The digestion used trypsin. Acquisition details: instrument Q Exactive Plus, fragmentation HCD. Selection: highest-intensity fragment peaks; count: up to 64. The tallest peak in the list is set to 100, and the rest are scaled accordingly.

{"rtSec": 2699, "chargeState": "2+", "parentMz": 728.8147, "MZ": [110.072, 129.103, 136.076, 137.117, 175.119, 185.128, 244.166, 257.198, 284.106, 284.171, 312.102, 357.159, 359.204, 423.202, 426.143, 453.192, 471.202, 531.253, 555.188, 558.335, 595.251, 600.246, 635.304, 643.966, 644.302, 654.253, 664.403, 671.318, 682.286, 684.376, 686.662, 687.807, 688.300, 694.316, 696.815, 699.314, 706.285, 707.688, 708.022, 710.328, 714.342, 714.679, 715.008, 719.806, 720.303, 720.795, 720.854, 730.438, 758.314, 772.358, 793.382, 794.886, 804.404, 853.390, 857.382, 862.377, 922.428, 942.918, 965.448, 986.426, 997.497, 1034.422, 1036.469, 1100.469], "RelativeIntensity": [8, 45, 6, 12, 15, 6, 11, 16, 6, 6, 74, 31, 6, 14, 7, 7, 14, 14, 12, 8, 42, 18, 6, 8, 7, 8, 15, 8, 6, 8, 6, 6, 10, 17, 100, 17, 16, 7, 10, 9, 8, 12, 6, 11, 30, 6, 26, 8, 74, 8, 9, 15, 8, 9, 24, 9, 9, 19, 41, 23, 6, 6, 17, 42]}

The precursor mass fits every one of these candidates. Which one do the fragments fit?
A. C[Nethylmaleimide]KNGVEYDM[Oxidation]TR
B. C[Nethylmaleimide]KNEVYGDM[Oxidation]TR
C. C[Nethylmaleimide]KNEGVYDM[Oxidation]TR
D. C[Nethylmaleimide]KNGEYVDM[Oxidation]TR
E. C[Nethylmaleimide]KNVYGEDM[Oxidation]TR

C[Nethylmaleimide]KNEVYGDM[Oxidation]TR, labeled B.

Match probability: 99%
Fragment annotation: 175.119 [y1]; 423.202 [y3]; 595.251 [y5]; 758.314 [y6]; 857.382 [y7]; 986.426 [y8]; 1100.469 [y9]; 357.159 [b2]; 471.202 [b3]; 600.246 [b4]; 699.314 [b5]; 862.377 [b6]; 1034.422 [b8]; 359.204 [y3-CH4SO]; 531.253 [y5-CH4SO]; 694.316 [y6-CH4SO]; 793.382 [y7-CH4SO]; 922.428 [y8-CH4SO]; 1036.469 [y9-CH4SO]; 453.192 [b3-H2O]; 682.286 [b5-NH3]; 671.318 [a5]; 696.815 [precursor-CH4SO^2]; 719.806 [precursor-H2O^2]; 720.303 [precursor-NH3^2]; 136.076 [imm Y]